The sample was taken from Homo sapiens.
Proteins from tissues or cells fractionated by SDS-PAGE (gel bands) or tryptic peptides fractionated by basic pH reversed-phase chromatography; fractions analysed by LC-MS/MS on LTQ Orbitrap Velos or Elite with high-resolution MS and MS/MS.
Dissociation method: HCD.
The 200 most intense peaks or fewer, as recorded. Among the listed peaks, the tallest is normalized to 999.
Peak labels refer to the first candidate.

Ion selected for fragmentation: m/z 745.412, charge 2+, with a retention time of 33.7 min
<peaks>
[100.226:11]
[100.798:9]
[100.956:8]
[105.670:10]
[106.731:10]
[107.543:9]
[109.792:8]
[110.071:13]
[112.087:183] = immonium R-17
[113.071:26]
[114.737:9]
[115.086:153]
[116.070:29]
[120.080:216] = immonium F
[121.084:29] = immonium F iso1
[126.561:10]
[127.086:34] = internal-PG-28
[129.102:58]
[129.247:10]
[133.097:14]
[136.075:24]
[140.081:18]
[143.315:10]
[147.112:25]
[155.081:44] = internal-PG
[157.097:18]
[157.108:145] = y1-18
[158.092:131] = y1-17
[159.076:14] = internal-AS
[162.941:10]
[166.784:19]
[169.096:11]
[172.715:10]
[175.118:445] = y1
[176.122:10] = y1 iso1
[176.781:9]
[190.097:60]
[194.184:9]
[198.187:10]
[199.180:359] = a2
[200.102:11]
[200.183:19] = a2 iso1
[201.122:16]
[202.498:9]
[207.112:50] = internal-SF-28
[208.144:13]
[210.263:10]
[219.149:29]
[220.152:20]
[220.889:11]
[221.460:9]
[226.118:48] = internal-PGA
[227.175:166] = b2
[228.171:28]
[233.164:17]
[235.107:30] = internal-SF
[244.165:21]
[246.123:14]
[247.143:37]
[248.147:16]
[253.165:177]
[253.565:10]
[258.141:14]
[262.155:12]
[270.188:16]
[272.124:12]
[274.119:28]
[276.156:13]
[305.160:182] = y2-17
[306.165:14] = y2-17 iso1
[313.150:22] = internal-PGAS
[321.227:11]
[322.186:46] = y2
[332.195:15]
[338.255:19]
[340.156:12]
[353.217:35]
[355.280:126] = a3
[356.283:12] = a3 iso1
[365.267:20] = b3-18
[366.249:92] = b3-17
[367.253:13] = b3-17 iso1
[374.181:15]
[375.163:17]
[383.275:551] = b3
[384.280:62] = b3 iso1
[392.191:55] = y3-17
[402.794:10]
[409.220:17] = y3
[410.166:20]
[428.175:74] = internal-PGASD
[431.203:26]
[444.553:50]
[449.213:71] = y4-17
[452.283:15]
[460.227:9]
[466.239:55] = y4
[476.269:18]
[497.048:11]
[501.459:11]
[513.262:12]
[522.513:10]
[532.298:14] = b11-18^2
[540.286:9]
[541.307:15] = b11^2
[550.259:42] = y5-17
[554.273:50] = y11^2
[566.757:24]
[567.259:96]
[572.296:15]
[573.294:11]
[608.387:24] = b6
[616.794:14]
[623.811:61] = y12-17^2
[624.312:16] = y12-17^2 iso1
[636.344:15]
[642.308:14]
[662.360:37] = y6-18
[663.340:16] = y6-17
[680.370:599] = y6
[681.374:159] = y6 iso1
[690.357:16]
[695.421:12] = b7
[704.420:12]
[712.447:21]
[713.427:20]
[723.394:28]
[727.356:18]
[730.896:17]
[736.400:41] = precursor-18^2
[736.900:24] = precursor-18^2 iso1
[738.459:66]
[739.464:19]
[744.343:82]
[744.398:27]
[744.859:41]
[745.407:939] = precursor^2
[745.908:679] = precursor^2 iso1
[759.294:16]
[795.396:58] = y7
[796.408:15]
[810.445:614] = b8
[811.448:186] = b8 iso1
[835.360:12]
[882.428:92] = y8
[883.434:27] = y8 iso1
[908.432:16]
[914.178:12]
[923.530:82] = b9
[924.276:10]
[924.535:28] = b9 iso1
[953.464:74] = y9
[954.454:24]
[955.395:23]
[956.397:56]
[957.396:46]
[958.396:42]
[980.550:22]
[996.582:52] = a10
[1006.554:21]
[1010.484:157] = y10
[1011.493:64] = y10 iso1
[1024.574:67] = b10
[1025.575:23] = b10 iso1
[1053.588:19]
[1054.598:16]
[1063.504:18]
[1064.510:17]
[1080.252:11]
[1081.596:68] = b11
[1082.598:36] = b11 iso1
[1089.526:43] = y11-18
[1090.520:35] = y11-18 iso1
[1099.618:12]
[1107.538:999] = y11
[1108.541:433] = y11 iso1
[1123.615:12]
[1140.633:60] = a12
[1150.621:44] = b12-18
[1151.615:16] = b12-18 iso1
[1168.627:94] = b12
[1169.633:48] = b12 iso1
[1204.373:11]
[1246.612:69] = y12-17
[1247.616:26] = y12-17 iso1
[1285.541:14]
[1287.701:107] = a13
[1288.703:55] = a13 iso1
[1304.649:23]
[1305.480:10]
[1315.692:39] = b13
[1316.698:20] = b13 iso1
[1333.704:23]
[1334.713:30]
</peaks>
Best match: LLRPGASDLTGSFR [high, 99%]
Modified residues: none
Molecular formula: C65H108N20O20
Theoretical neutral mass: 1488.8049 Da
Intensity explained: 79%
Cleavages seen: 12 of 13
Source protein: Dolichol-phosphate mannosyltransferase subunit 1 (DPM1, O60762)
Protein positions: 175-188